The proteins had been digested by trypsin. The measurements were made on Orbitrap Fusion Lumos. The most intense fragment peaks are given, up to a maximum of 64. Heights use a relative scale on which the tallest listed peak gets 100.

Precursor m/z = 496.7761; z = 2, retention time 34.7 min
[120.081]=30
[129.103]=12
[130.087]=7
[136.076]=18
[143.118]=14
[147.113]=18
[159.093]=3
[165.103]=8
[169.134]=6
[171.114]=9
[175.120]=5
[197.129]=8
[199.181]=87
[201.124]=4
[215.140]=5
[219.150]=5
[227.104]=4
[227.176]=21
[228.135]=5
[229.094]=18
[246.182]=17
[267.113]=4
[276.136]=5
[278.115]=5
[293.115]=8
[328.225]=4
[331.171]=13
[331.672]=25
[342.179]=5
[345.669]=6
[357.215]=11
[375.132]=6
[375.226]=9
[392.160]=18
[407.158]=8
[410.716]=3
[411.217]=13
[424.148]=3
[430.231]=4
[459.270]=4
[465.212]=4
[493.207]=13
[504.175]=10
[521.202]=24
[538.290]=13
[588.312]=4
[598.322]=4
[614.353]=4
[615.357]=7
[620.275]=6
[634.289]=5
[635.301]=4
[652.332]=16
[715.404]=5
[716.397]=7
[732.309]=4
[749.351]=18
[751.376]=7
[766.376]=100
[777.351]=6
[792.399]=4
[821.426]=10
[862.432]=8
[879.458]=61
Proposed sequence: ILNNYEVK (high)
Formula: C45H73N11O14
Calculated monoisotopic mass: 991.5338 Da
Explained intensity: 63%
Peptide ends: one end was not made by the enzyme
Order taken from the database: none
Interpreted peaks: y6 (766.376), a2 (199.181), y7 (879.458), internal NNYE (521.202), b2 (227.176), y6-NH3 (749.351), internal NN (229.094), internal NNY (392.160), immonium Y (136.076), y1 (147.113), y2 (246.182), y5 (652.332), y4 (538.290), y1-H2O (129.103), y3-H2O (357.215), y3 (375.226), internal YE (293.115), y7-NH3 (862.432), internal NYE (407.158), y1-NH3 (130.087), internal LN (228.135), internal NY (278.115), internal LNN (342.179), y5-NH3 (635.301)